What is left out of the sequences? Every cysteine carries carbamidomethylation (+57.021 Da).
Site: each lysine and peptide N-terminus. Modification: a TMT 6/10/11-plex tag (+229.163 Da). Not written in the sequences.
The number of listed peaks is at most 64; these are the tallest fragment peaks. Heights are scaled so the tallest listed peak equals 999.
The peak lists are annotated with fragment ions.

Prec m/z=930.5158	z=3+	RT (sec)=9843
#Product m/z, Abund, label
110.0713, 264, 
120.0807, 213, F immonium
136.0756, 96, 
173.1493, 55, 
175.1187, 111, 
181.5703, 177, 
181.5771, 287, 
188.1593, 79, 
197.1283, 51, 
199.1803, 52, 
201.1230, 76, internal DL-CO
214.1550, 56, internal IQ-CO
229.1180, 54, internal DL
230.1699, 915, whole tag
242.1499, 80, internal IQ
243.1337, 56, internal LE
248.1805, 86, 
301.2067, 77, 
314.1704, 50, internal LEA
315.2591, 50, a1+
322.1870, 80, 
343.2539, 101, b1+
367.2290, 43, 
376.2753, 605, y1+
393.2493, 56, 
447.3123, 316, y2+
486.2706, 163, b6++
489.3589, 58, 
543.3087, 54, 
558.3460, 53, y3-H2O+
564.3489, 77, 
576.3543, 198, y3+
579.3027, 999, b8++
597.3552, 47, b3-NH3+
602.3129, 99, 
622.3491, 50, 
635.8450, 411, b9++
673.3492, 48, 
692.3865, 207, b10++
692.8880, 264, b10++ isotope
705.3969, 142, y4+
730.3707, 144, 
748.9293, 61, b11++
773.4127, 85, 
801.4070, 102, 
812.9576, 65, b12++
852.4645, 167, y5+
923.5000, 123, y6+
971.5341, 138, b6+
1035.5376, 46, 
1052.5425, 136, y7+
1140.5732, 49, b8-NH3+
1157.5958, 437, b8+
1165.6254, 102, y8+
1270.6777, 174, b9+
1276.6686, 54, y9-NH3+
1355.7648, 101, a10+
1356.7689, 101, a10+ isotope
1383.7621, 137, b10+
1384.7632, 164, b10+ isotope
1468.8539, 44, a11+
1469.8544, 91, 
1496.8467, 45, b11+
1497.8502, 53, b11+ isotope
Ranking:
  LRDLEDADLLIQLEAFEEAK (99%)
Calculated monoisotopic mass: 2788.5264 Da
Precursor mass error: -0.3 ppm
Matched intensity: 75%
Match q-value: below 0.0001
Taxon: Mus musculus
Residues whose order the peaks leave open: R2-D6, A7-D8

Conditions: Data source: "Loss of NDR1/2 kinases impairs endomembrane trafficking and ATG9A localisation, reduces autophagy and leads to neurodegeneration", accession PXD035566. Source organism: Mus musculus. Digestion of the proteins employed trypsin. Instrument: Orbitrap Eclipse (fragmentation by HCD).